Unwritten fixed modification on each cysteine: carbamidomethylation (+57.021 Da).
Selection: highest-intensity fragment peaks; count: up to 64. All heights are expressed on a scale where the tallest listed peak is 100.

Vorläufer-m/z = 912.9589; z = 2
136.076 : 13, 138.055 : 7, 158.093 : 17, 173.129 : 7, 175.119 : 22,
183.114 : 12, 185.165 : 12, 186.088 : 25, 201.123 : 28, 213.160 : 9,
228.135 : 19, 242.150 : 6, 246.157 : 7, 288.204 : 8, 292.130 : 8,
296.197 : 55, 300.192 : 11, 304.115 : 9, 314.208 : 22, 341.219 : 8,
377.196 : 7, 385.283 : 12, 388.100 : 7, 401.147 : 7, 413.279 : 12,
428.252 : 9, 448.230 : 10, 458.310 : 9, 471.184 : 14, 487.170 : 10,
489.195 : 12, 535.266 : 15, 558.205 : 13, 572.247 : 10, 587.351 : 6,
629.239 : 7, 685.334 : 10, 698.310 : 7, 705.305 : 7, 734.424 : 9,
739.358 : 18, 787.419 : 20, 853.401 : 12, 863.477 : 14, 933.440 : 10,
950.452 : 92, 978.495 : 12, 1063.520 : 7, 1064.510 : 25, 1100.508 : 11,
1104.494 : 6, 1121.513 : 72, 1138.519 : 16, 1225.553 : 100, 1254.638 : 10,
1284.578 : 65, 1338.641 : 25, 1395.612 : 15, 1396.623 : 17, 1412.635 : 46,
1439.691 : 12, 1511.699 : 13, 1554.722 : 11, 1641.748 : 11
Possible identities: {"ISLVQYGNPNGFSAMAR": "99%"}
Precursor error: +2.4 ppm | Cleavages seen: 14 of 16 | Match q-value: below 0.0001 | Neutral mass: 1823.903 Da
Fragment ions: 136.076 [imm Y]; 158.093 [y1-NH3+]; 173.129 [a2+]; 175.119 [y1+]; 183.114 [b2-H2O+]; 185.165 [int(LV-CO)]; 201.123 [b2+]; 213.160 [int(LV)]; 228.135 [int(VQ)]; 246.157 [y2+]; 292.130 [int(QY)]; 296.197 [b3-H2O+]; 300.192 [int(SLV)]; 314.208 [b3+]; 341.219 [int(LVQ)]; 377.196 [y3+]; 385.283 [a4+]; 413.279 [b4+]; 428.252 [int(SLVQ)]; 448.230 [y4+]; 535.266 [y5+]; 698.310 [y13-NH3++]; 739.358 [y7+]; 853.401 [y8+]; 933.440 [y9-NH3+]; 950.452 [y9+]; 1064.510 [y10+]; 1104.494 [y11-NH3+]; 1121.513 [y11+]; 1284.578 [y12+]; 1395.612 [y13-NH3+]; 1396.623 [y13-NH3+ 13C]; 1412.635 [y13+]; 1511.699 [y14+]
Another precursor seems to contribute: NASDTISCDEFEAVIR (2+), giving 186.088 [b2+]; 288.204 [y2+]; 458.310 [y4+]; 489.195 [b5+]; 587.351 [y5+]; 734.424 [y6+]; 978.495 [y8+]; 1138.519 [y9+]; 1225.553 [y10+]; 1338.641 [y11+]; 1439.691 [y12+]; 1641.748 [y14+]

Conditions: Cleaved with trypsin. The fragmentation method was HCD.